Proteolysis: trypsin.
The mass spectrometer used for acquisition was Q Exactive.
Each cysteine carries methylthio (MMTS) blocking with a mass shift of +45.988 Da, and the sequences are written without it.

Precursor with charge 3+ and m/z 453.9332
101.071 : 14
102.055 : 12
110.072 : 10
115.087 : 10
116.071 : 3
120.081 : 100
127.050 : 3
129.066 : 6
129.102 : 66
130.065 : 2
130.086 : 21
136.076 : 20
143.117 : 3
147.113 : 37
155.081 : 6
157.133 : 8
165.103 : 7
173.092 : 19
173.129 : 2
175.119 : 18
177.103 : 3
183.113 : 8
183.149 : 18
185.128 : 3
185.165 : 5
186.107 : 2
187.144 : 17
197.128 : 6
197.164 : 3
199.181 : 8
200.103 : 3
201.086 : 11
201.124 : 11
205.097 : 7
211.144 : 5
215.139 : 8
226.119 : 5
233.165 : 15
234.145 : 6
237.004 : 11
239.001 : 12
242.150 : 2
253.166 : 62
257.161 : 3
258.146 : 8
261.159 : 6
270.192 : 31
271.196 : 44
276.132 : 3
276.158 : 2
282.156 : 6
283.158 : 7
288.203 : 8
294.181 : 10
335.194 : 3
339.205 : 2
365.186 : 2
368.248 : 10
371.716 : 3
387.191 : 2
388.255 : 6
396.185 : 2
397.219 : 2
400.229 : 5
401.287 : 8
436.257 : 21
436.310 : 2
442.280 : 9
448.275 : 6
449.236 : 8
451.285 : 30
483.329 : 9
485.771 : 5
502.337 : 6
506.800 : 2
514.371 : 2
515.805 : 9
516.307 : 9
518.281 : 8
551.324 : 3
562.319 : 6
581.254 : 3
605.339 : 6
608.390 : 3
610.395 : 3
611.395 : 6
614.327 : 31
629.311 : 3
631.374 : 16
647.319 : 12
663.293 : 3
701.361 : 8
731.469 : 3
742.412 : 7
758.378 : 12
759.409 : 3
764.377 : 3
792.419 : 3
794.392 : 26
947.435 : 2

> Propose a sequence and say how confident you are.
KQLLISDLSSQK
Match confidence: 99%
Alternative assignments: none found

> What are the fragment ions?
101.071 Imm-Q; 120.081 b2-H2O^2; 129.102 y1-H2O; 130.086 y1-NH3; 147.113 y1; 173.092 y3-NH3^2; 233.165 b4-H2O^2; 257.161 b2; 258.146 y2-NH3; 449.236 y4; 483.329 b4; 562.319 y5; 764.377 y7

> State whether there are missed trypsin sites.
1, after K1.

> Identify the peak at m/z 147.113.
For m/z 147.113, the assignment is y1: the last residue (K), charge 1+.

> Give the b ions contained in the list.
b2 and b4.

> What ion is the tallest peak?
m/z 120.081 is assigned as b2-H2O^2, that is, the first 2 residues (KQ), charge 2+ after loss of water.